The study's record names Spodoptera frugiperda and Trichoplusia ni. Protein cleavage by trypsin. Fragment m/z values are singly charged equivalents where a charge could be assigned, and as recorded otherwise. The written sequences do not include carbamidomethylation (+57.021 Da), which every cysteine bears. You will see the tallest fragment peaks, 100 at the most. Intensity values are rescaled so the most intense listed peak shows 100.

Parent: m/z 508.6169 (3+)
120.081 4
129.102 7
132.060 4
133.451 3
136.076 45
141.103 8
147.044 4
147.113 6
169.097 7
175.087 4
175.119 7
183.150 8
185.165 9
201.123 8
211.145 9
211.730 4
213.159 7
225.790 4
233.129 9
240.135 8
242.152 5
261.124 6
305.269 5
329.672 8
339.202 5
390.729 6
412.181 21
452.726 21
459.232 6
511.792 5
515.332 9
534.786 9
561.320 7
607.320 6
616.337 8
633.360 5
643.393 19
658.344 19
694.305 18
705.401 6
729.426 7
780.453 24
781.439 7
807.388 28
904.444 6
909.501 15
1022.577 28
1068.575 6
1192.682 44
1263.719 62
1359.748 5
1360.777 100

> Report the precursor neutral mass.
Taking the proton mass 1.00728 off the m/z and then multiplying by 3 gives 1522.829 Da.

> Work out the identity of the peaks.
175.119 is y1 +R, 515.332 is y4 +IQV, 643.393 is y5 +Q, 780.453 is y6 +H, 390.729 is y6²⁺, 909.501 is y7 +E, 1022.577 is y8 +L, 511.792 is y8²⁺, 1192.682 is y10 +AV, 1263.719 is y11 +A, 1360.777 is y12 +P, 261.124 is b2 +YP, 233.129 is a2, 141.103 is internal-PA-CO, 169.097 is internal-PA, 185.165 is internal-VL-CO, 213.159 is internal-VL, 240.135 is internal-PAA, 242.152 is internal-QI, 339.202 is internal-PAAV, 136.076 is immonium Y

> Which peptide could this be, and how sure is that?
  YPAAVLEHQIQVR: 0.99

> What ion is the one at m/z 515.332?
It is y4 at m/z 515.332: the last 4 residues (IQVR), charge 1+.